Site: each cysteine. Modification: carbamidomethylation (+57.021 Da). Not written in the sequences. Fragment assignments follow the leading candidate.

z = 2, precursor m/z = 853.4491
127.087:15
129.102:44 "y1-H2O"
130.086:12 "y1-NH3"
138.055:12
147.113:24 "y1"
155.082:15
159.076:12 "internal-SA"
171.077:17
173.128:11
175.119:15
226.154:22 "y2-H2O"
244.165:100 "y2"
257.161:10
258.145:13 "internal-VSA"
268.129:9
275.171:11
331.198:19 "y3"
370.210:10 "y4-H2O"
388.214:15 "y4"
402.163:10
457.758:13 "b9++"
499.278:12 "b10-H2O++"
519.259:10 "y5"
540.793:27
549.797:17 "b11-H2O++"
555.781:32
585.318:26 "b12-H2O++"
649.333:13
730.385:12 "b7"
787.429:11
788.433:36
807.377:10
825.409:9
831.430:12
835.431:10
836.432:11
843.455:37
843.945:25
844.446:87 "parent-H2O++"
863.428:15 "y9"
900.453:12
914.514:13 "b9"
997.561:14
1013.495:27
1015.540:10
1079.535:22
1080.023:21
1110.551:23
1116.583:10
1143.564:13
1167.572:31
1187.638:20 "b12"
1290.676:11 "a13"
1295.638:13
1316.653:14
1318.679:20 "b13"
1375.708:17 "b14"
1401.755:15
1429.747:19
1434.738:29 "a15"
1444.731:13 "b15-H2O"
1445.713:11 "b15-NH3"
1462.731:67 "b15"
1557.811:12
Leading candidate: RSQTVSAIATTAMGSPK
Probability: 99%
Modifications: none | Theoretical neutral mass: 1704.8829 Da | Error: +0.5 ppm | Matched intensity: 52% | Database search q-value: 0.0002 | Protein match: Tenascin (TNC, P24821) | Neutral mass: 1704.884 Da | Order not fixed by the main ion series: R1-A7, T10-A12

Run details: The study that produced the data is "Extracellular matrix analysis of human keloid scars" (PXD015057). The sample material stems from Homo sapiens. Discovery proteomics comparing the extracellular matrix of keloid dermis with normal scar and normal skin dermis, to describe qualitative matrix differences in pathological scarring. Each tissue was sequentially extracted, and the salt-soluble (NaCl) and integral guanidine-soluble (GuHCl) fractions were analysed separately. Proteins were cut into peptides with trypsin. Instrument used: Q Exactive.